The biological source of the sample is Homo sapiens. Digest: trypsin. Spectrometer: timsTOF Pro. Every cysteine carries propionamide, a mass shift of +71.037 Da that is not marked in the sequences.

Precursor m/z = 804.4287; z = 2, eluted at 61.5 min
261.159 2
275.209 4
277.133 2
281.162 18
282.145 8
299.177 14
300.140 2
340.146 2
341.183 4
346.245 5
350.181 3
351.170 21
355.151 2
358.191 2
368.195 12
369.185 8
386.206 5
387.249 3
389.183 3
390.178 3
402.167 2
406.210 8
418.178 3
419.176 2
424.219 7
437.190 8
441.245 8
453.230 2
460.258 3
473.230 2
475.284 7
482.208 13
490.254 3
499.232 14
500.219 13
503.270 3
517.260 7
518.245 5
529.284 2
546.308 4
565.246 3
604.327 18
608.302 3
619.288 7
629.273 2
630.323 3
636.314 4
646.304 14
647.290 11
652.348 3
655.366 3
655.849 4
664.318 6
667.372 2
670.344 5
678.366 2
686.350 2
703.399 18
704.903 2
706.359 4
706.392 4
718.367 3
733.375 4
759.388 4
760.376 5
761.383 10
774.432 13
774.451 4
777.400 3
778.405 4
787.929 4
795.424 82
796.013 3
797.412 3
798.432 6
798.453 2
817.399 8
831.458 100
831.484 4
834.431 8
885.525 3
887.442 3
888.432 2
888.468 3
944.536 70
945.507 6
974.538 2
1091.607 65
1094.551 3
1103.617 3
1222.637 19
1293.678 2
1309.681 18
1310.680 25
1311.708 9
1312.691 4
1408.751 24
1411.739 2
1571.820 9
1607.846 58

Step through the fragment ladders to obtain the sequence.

The precursor appears at m/z 804.4287 with charge 2+; its neutral mass is 1606.843 Da.

y ladder from the C-terminus, baseline water + proton = 19.018:
y2 275.209: +256.191 = tentatively K + K
y3 346.245: +71.036 = A
y4 475.284: +129.039 = E
y5 604.327: +129.043 = E
y6 703.399: +99.072 = V
y7 774.432: +71.033 = A
y8 831.458: +57.026 = G
y9 944.536: +113.078 = L/I
y10 1091.607: +147.071 = F
y11 1222.637: +131.030 = M
y12 1309.681: +87.044 = S
y13 1408.751: +99.070 = V
Mass difference, last y ion to MH+: 199.10 = maybe A + Q; order not shown

Beginning at a proton (1.007), read the b ions from the N-terminus:
b 299.177: +298.170 = residues not identified by this step
b 386.206: +87.029 = S
b 664.318: +278.112 = maybe F + M; order not shown
b 777.400: +113.082 = L/I
b 834.431: +57.031 = G

These steps get as far as [gap 199.10]VSMFLGAVEEA[gap 256.191], leaving the gaps open. I and L are not distinguished.

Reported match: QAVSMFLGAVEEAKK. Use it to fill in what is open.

QA accounts for the 199.10 gap (calc. 199.096).
KK accounts for the 256.191 gap (calc. 256.190).
Peptide mass: 1606.839 Da (calculated).

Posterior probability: 99%
Explained peaks:
- 261.159: internal FL
- 275.209: y2
- 281.162: b3-18
- 282.145: b3-17
- 299.177: b3
- 346.245: y3
- 368.195: b4-18
- 386.206: b4
- 389.183: internal AVSM
- 475.284: y4
- 499.232: b5-18
- 500.219: b5-17
- 546.308: y10(2+)
- 604.327: y5
- 636.314: a6
- 646.304: b6-18
- 647.290: b6-17
- 664.318: b6
- 703.399: y6
- 759.388: b7-18
- 760.376: b7-17
- 774.432: y7
- 777.400: b7
- 795.424: precursor-18(2+)
- 817.399: b8-17
- 831.458: y8
- 834.431: b8
- 887.442: b9-18
- 888.432: b9-17
- 944.536: y9
- 1091.607: y10
- 1222.637: y11
- 1309.681: y12
- 1310.680: y12 iso1
- 1408.751: y13
- 1607.846: precursor